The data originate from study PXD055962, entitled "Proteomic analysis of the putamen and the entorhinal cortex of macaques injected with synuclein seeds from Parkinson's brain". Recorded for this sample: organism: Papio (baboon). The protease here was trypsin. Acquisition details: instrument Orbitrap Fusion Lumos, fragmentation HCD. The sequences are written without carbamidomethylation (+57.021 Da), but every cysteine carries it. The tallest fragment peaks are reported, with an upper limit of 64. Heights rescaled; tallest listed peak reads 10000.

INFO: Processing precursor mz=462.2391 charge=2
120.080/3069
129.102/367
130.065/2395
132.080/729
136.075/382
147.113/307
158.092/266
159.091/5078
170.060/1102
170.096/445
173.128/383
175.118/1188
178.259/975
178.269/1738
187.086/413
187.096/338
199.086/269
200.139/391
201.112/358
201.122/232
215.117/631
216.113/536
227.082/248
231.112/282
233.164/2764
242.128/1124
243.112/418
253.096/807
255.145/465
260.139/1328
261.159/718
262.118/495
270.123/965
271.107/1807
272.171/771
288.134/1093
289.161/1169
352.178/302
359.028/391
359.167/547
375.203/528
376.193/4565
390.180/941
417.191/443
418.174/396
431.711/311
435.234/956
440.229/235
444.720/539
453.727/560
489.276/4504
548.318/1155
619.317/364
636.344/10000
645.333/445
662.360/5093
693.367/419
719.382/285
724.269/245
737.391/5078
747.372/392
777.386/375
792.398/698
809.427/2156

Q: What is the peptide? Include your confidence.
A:
1. WTFLSGGR (0.99)

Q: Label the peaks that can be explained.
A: {"immonium F": 120.080, "y1-17": 158.092, "immonium W": 159.091, "int(LS-28)": 173.128, "y1": 175.118, "int(LS)": 201.122, "a2": 260.139, "b2-18": 270.123, "b2": 288.134, "y3": 289.161, "y4-17": 359.167, "y4": 376.193, "b3-18": 417.191, "p-17^2+": 453.727, "y5": 489.276, "y6-17": 619.317, "y6": 636.344, "y7-18": 719.382, "y7": 737.391}
Likely co-fragmented peptide: IFNLYPR, 2+, precursor 461.76. Ions: b2 261.159, y2 272.171, b3 375.203, y3 435.234, y4 548.318, y5 662.360, y6 809.427